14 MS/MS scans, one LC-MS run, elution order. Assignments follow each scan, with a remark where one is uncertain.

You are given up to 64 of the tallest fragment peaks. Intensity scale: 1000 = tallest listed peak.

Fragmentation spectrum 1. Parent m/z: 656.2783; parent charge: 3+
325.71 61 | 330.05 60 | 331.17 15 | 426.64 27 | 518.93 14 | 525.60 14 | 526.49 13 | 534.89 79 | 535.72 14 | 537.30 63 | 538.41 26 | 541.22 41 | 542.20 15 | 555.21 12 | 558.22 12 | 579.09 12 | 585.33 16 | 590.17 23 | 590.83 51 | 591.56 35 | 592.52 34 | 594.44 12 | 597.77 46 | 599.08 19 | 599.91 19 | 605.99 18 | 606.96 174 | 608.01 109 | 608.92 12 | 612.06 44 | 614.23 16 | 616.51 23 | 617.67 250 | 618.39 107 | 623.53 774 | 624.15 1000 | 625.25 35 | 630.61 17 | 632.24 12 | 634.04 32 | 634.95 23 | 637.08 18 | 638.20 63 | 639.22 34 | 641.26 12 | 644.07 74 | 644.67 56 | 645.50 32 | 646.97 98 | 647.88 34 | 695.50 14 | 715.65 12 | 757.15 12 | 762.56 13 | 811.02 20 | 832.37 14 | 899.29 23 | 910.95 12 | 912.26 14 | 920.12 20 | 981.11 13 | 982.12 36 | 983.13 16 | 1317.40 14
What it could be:
1. GSSDGRGS(+79.97)DSESDLPHRK (0.55)
2. GSS(+79.97)DGRGSDSESDLPHRK (0.25)
3. GS(+79.97)SDGRGSDSESDLPHRK (0.10)
4. GSSDGRGSDS(+79.97)ESDLPHRK (0.05)
From protein: LIM and calponin homology domains-containing protein 1 (Limch1, Q3UH68) | Observed mass: 1965.813 Da
Annotation for the first candidate: {"325.71": "y5++", "426.64": "y7++", "534.89": "y9++", "537.30": "y4+", "538.41": "y4+ 13C", "623.53": "precursor-H3PO4+++", "899.29": "b9+"}

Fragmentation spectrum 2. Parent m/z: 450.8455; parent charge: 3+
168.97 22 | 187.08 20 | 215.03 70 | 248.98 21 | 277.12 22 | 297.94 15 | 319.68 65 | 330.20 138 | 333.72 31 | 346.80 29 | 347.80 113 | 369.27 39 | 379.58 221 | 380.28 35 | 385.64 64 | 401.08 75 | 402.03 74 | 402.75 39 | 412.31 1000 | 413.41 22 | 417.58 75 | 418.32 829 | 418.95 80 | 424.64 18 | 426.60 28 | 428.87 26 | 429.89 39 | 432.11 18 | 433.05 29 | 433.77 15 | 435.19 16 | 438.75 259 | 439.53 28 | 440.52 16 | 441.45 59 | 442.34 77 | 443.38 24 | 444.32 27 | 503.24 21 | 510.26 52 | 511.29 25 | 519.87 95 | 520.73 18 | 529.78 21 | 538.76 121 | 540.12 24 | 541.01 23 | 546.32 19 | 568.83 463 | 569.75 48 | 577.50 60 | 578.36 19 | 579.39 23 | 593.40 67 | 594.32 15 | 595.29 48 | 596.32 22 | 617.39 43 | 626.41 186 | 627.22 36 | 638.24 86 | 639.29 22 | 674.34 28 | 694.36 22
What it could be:
1. VDGPRS(+79.97)PS(+79.97)YGR (0.60)
2. VDGPRS(+79.97)PSY(+79.97)GR (0.35)
From protein: Serine/arginine-rich splicing factor 1 (Srsf1, Q6PDM2) | Observed mass: 1349.515 Da
Annotation for the first candidate: {"330.20": "y5++", "369.27": "b4+", "379.58": "y9+++", "418.32": "precursor-H3PO4+++", "429.89": "b8-H3PO4++", "519.87": "y9-H3PO4++", "568.83": "y9++", "594.32": "b6-H3PO4+", "626.41": "y10++"}

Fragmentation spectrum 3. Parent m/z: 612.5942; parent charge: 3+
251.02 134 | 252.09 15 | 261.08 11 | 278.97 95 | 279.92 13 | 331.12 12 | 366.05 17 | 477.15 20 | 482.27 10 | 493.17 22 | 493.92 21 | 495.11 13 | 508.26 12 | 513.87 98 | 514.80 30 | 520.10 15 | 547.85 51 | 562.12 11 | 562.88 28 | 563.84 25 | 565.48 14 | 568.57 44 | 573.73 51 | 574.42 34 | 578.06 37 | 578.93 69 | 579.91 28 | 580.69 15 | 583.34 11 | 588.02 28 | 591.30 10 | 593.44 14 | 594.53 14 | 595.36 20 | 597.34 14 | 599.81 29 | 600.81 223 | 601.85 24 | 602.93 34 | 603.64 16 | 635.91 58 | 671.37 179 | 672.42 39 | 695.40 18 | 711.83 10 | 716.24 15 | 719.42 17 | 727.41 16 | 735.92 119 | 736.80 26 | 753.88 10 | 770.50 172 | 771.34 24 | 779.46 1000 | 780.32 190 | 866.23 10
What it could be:
1. DYSEADGLSERTT(+79.97)PSK (0.60)
2. DYSEADGLS(+79.97)ERTTPSK (0.15)
3. DYSEADGLSERT(+79.97)TPSK (0.15)
4. DYSEADGLSERTTPS(+79.97)K (0.10)
From protein: Band 4.1-like protein 1 (Epb41l1, Q9Z2H5) | Observed mass: 1834.761 Da
Annotation for the first candidate: {"251.02": "a2+", "278.97": "b2+", "477.15": "b4-H2O+", "493.17": "y8++", "635.91": "y11++", "671.37": "y6-H3PO4+ or y12++", "735.92": "y13++", "770.50": "y14-H2O++", "779.46": "y14++"}

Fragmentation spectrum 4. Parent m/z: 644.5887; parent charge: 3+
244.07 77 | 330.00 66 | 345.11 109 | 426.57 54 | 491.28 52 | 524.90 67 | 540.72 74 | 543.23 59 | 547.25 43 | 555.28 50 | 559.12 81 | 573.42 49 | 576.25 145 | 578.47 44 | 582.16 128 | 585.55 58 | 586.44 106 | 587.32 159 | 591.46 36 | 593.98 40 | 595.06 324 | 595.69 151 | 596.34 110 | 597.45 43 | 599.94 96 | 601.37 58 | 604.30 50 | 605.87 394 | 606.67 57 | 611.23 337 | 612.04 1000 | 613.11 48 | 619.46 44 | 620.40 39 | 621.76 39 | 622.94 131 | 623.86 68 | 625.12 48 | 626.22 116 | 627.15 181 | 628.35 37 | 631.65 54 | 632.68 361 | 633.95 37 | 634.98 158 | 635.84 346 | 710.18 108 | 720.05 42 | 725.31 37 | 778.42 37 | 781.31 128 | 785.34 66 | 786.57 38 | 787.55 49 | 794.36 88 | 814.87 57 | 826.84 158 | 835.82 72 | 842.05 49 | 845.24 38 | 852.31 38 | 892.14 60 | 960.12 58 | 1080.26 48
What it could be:
1. EEVAS(+79.97)EPEEAAS(+79.97)PTTPK (0.85)
2. EEVAS(+79.97)EPEEAASPT(+79.97)TPK (0.05)
3. EEVAS(+79.97)EPEEAASPTT(+79.97)PK (0.05)
Bond coverage: 8 of 16 | From protein: Nucleolar protein 56 (Nop56, Q9D6Z1) | Observed mass: 1930.744 Da
Annotation for the first candidate: {"244.07": "y2+", "330.00": "a3+", "345.11": "y3+", "491.28": "y9++", "540.72": "b9++", "543.23": "y5+", "555.28": "y11-H3PO4++", "576.25": "b10++", "595.69": "y11-NH3++ or y11-H2O++", "604.30": "y11++", "612.04": "precursor-H3PO4+++", "627.15": "b6-H3PO4+", "628.35": "b6-H3PO4+ 13C", "710.18": "y6+", "781.31": "y7+", "794.36": "b14++", "852.31": "y8+", "1080.26": "b9+"}

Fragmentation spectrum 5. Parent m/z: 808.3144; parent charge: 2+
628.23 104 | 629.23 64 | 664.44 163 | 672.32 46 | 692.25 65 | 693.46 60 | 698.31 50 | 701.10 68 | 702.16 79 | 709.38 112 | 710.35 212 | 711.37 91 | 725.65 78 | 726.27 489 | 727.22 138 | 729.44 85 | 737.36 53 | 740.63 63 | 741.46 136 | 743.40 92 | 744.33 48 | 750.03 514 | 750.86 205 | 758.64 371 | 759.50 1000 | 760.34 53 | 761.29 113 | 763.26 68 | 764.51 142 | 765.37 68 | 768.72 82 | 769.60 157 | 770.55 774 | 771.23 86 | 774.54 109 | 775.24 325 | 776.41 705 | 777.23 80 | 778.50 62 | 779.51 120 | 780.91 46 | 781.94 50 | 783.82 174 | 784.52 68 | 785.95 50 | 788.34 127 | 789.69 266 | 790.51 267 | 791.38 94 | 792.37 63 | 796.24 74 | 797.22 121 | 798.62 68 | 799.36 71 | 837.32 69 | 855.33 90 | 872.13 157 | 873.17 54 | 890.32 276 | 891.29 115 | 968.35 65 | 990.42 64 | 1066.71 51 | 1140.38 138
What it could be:
1. ASMADGDLEPEEGS(+79.97)K (0.99)
Bond coverage: 5 of 14 | From protein: Tau-tubulin kinase 1 (Ttbk1, Q6PCN3) | Observed mass: 1614.614 Da
Annotation: {"628.23": "y6-H3PO4+ or y11++", "726.27": "y6+", "727.22": "y6+ 13C", "729.44": "y13++", "743.40": "b8-H2O+", "744.33": "b8-H2O+ 13C", "759.50": "precursor-H3PO4++", "761.29": "b8+", "837.32": "y7-H2O+", "855.33": "y7+", "890.32": "b9+", "891.29": "b9+ 13C", "968.35": "y8+", "1140.38": "y10+"}

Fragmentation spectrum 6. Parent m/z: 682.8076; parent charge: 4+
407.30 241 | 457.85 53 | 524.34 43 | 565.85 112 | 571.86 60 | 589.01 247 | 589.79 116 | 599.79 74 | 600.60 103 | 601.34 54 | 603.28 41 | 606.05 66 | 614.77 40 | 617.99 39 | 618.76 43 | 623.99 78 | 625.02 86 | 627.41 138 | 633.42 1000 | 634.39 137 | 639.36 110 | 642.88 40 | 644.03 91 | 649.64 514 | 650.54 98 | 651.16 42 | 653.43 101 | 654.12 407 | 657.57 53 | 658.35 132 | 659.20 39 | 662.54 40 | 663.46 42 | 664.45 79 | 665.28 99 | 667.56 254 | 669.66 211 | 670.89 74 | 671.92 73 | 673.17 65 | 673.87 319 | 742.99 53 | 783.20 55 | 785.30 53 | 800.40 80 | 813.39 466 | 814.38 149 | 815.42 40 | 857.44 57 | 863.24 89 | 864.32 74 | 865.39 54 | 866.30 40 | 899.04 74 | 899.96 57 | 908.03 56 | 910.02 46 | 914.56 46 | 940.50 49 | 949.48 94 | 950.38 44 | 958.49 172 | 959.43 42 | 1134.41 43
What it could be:
1. ITNHEDGS(+79.97)PVNEPNETTPLTEPEK (0.85)
2. IT(+79.97)NHEDGSPVNEPNETTPLTEPEK (0.05)
Bond coverage: 6 of 23 | From protein: Neural cell adhesion molecule 2 (Ncam2, O35136) | Observed mass: 2727.201 Da
Annotation for the first candidate: {"407.30": "y7++", "565.85": "b10++", "603.28": "y5+", "658.35": "precursor-H3PO4++++", "742.99": "y13++", "813.39": "y7+", "814.38": "y7+ 13C", "857.44": "b15++", "908.03": "b16++", "914.56": "y8+", "949.48": "b17-H2O++", "958.49": "b17++"}

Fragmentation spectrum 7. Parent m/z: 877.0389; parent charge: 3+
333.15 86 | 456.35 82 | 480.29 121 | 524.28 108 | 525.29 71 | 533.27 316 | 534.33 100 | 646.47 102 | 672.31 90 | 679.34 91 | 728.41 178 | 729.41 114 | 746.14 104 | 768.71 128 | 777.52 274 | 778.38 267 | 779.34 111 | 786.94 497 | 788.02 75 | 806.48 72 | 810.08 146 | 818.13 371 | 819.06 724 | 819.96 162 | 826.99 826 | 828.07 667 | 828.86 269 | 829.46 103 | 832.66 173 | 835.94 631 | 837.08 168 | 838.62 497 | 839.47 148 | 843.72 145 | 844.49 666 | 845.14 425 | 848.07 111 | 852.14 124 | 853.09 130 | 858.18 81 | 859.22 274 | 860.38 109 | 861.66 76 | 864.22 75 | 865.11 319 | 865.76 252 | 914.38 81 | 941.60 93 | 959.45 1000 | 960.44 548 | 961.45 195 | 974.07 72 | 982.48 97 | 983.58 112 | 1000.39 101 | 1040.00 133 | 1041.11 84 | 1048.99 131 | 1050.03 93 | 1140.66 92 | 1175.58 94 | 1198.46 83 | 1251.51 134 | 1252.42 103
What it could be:
1. RDGVEDGDSQGDGS(+79.97)SQPDTISIASR (0.40)
2. RDGVEDGDS(+79.97)QGDGSSQPDTISIASR (0.40)
3. RDGVEDGDSQGDGSS(+79.97)QPDTISIASR (0.05)
From protein: Kalirin (Kalrn, A2CG49) | Observed mass: 2628.095 Da
Annotation for the first candidate: {"333.15": "y3+", "480.29": "y9++", "533.27": "y5+", "534.33": "y5+ 13C", "646.47": "y6+", "672.31": "b6+", "679.34": "b14-H3PO4++", "728.41": "b14++", "786.94": "b16-H3PO4++", "826.99": "b16-H2O++", "835.94": "b16++", "844.49": "precursor-H3PO4+++", "914.38": "b9-NH3+", "959.45": "y9+", "960.44": "y9+ 13C", "983.58": "b19-H2O++", "1040.00": "b20-H2O++", "1048.99": "b20++", "1175.58": "b23-H2O++"}

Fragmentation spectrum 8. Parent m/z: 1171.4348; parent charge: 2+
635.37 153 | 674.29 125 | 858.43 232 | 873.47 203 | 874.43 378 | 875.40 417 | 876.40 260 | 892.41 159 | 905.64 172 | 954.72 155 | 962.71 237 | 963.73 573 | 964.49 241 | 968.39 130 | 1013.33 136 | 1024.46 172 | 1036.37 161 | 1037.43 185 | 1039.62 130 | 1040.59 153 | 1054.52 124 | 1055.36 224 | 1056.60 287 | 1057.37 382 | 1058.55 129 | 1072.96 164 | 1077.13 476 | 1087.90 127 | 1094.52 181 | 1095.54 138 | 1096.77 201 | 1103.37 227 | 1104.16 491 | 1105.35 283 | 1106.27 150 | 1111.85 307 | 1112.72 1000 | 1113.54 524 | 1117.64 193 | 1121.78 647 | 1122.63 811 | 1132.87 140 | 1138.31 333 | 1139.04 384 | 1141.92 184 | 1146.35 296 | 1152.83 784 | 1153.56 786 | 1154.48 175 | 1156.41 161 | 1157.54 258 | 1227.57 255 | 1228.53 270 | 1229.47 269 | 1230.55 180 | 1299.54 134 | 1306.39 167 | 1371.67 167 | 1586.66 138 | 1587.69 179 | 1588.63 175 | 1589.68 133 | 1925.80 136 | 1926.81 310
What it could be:
1. TQC(+57.02)PAFAEMSC(+57.02)S(+79.97)PC(+57.02)GTSDQK (0.65)
2. TQC(+57.02)PAFAEMS(+79.97)C(+57.02)SPC(+57.02)GTSDQK (0.25)
From protein: HECT domain E3 ubiquitin protein ligase 4 (Hectd4, E9Q2E4) | Observed mass: 2340.855 Da
Annotation for the first candidate: {"635.37": "y6+", "875.40": "y8-NH3+", "876.40": "y8-NH3+ 13C", "892.41": "y8+", "1036.37": "b9+", "1057.37": "y18++", "1122.63": "precursor-H3PO4++", "1306.39": "y11+"}

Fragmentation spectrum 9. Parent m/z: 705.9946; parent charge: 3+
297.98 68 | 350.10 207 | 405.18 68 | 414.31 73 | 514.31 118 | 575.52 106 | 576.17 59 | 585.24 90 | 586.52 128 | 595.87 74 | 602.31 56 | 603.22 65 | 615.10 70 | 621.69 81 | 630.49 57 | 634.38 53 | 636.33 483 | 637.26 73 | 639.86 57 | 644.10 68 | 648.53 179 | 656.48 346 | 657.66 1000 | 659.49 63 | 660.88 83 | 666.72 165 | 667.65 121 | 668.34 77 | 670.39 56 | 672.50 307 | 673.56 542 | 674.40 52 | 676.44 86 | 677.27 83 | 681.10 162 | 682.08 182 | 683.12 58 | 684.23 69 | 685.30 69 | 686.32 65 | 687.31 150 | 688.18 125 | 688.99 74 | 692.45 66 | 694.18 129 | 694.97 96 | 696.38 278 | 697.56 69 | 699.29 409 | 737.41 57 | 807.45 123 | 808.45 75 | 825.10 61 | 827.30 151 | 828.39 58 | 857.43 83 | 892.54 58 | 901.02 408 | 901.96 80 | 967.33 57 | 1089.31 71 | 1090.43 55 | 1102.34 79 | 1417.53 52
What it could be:
1. DSLPSDS(+79.97)PPITVQPQANNR (0.65)
2. DSLPS(+79.97)DSPPITVQPQANNR (0.15)
From protein: Late secretory pathway protein AVL9 homolog (Avl9, Q80U56) | Observed mass: 2114.962 Da
Annotation for the first candidate: {"350.10": "y6++", "414.31": "y7++", "514.31": "y9++", "585.24": "y5-NH3+", "595.87": "b11++", "602.31": "y5+", "615.10": "b6+", "636.33": "b12-H2O++", "673.56": "precursor-H3PO4+++", "684.23": "b7-H3PO4+", "699.29": "y6+", "827.30": "y7+", "828.39": "y7+ 13C", "857.43": "b16++", "901.02": "y16++", "1089.31": "b10+", "1090.43": "b10+ 13C", "1417.53": "b13+"}

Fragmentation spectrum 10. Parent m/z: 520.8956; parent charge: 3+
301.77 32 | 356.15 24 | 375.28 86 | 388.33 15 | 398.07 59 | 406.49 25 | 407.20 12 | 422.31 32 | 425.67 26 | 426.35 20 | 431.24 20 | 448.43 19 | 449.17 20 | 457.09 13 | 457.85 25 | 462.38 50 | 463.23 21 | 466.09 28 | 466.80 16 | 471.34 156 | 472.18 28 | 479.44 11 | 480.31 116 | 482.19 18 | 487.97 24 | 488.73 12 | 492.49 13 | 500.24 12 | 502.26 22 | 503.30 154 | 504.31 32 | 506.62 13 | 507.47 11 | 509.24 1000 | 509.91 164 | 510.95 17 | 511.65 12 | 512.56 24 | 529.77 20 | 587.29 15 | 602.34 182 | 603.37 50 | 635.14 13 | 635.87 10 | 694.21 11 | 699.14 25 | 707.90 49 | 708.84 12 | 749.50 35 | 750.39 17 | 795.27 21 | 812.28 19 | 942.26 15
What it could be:
1. QHS(+79.97)YDTFVDLQK (0.60)
2. QHSY(+79.97)DTFVDLQK (0.40)
From protein: Glutamate receptor ionotropic, NMDA 2B (Grin2b, Q01097) | Observed mass: 1559.665 Da
Annotation for the first candidate: {"301.77": "y5++", "356.15": "b5++", "375.28": "y6++", "425.67": "y7++", "471.34": "b7-H2O++", "480.31": "b7++", "503.30": "y4+", "504.31": "y4+ 13C", "529.77": "b8++", "602.34": "y5+", "603.37": "y5+ 13C", "749.50": "y6+", "750.39": "y6+ 13C", "795.27": "b6-NH3+"}

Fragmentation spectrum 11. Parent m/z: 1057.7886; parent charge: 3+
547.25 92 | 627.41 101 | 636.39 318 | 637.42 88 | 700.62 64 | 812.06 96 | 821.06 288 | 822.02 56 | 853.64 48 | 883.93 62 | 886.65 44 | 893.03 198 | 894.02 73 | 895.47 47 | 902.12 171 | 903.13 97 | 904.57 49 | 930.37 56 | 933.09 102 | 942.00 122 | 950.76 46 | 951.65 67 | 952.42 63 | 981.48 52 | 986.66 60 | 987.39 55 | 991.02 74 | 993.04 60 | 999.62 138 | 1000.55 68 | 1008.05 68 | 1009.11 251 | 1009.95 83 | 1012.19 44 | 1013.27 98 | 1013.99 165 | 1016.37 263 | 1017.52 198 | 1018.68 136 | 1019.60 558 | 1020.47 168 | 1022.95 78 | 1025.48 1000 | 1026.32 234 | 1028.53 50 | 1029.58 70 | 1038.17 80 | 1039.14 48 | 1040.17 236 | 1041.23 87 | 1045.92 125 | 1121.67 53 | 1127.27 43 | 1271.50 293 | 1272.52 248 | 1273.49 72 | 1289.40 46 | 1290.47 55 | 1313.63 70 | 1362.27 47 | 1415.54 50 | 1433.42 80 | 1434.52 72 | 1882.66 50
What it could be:
1. EESLAREDS(+79.97)PLGS(+79.97)PGSQPGTPDEQPVFGK (0.80)
Observed mass: 3170.344 Da
Annotation: {"547.25": "y5+", "636.39": "y12++", "812.06": "y16-H2O++", "821.06": "y16++", "883.93": "y18-H3PO4++", "886.65": "b16++", "895.47": "y17-H2O++", "902.12": "b17-H3PO4++", "904.57": "y17++", "930.37": "b8+", "933.09": "y18++", "942.00": "b17-H2O++", "999.62": "b18++", "1016.37": "y9+", "1017.52": "y9+ 13C", "1025.48": "precursor-H3PO4+++", "1038.17": "y20++", "1121.67": "y21++", "1271.50": "y12+", "1272.52": "y12+ 13C", "1289.40": "b11-H2O+", "1290.47": "b11-NH3+", "1362.27": "b26-H3PO4++", "1433.42": "b13-H3PO4+", "1434.52": "b13-H3PO4+ 13C", "1882.66": "b17-H2O+"}

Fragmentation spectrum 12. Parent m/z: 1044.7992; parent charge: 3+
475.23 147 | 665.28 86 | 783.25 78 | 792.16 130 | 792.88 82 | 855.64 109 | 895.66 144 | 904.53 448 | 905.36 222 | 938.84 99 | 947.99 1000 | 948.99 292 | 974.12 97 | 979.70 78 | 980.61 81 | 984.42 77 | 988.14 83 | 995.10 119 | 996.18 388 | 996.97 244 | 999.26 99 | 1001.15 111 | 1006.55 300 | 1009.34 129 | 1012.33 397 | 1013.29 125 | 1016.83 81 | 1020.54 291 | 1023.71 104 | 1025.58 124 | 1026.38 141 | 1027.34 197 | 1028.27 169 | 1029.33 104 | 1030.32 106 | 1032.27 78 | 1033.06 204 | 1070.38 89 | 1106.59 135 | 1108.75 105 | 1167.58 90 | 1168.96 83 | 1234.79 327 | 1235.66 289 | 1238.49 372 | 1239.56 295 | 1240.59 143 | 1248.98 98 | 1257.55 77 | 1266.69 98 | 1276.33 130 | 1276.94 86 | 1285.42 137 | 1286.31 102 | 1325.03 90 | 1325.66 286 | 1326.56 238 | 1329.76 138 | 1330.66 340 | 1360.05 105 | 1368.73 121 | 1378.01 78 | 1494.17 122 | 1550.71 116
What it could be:
1. QVVEYYASQGISPGAPRPST(+79.97)PAMT(+79.97)PSPSP (0.20)
2. QVVEYYASQGISPGAPRPST(+79.97)PAMTPSPS(+79.97)P (0.15)
3. QVVEYYASQGISPGAPRPST(+79.97)PAMTPS(+79.97)PSP (0.15)
4. QVVEYYASQGISPGAPRPS(+79.97)TPAMT(+79.97)PSPSP (0.10)
Observed mass: 3131.376 Da
Annotation for the first candidate: {"665.28": "y6+", "792.16": "y14++", "855.64": "y17-H3PO4++ or y16++", "904.53": "y17++", "947.99": "y18++", "984.42": "y20-H3PO4++", "1012.33": "precursor-H3PO4+++", "1033.06": "y20++", "1168.96": "b22++", "1234.79": "b23++", "1238.49": "b11+", "1239.56": "b11+ 13C", "1257.55": "y24++", "1276.33": "b24-H3PO4++", "1325.03": "b24++ or b25-H3PO4++", "1325.66": "b12+", "1326.56": "b12+ 13C", "1550.71": "b15+"}

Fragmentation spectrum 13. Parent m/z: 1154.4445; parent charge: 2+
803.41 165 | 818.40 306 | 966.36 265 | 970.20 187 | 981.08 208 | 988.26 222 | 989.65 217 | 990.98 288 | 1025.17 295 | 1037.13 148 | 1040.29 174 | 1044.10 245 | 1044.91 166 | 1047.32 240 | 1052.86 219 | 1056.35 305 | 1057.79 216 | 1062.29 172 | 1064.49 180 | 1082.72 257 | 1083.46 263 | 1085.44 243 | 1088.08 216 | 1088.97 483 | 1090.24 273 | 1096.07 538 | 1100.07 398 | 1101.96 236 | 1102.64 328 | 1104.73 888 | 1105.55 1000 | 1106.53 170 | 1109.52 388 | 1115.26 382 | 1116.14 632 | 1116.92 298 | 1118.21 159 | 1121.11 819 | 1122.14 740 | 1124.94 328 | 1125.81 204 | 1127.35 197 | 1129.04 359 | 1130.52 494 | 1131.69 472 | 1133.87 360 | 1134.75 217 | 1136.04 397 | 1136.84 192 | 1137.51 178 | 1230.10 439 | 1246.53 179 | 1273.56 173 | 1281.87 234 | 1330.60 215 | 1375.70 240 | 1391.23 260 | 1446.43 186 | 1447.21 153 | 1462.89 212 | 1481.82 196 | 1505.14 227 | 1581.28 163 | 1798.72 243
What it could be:
1. FVEWLQNAEEESES(+79.97)EGEES (0.45)
2. FVEWLQNAEEES(+79.97)ESEGEES (0.40)
From protein: eIF5-mimic protein 1 (Bzw2, Q91VK1) | Observed mass: 2306.874 Da
Annotation for the first candidate: {"803.41": "b6+", "988.26": "b8+", "1062.29": "y9+", "1105.55": "precursor-H3PO4++", "1246.53": "b10+", "1375.70": "b11+", "1391.23": "y12+"}

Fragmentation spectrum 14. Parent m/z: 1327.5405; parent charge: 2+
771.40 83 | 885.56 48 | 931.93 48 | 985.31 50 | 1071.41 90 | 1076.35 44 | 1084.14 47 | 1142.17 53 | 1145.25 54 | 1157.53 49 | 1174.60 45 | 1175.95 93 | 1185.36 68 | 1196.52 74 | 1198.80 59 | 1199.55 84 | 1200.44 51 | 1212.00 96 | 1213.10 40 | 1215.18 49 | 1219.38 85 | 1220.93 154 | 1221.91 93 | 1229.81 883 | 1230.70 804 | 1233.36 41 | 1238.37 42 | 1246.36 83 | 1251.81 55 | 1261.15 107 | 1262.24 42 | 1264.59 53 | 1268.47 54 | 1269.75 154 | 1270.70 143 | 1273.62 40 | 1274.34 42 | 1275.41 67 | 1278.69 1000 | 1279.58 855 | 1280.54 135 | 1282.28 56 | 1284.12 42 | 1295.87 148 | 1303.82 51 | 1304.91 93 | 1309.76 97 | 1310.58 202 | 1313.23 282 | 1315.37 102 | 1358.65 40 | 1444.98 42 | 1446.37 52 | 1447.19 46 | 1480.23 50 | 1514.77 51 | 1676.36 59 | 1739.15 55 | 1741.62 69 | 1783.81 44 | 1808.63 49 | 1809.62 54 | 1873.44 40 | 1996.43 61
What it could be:
1. T(+79.97)SALLFSS(+79.97)DEEDQWNIADSHTK (0.20)
2. TSALLFS(+79.97)S(+79.97)DEEDQWNIADSHTK (0.15)
3. T(+79.97)SALLFS(+79.97)SDEEDQWNIADSHTK (0.15)
4. T(+79.97)S(+79.97)ALLFSSDEEDQWNIADSHTK (0.10)
Observed mass: 2653.066 Da
Annotation for the first candidate: {"771.40": "y7+", "885.56": "y8+", "1071.41": "y9+", "1199.55": "y10+", "1200.44": "y10+ 13C", "1278.69": "precursor-H3PO4++", "1741.62": "a14+"}

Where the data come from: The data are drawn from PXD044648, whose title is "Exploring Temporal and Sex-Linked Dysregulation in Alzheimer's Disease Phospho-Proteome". Organism(s): Mus musculus. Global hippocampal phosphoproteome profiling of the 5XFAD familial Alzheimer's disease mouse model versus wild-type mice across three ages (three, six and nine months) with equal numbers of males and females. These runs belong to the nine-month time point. Experimental condition: material: hippocampus; time: 9 months of age; extract: TiO2-enriched phosphopeptides. Digested with trypsin. The mass spectrometer used was LTQ Orbitrap Elite, with CID as the fragmentation method. Low-resolution MS/MS; allow 0.5 m/z on fragment masses.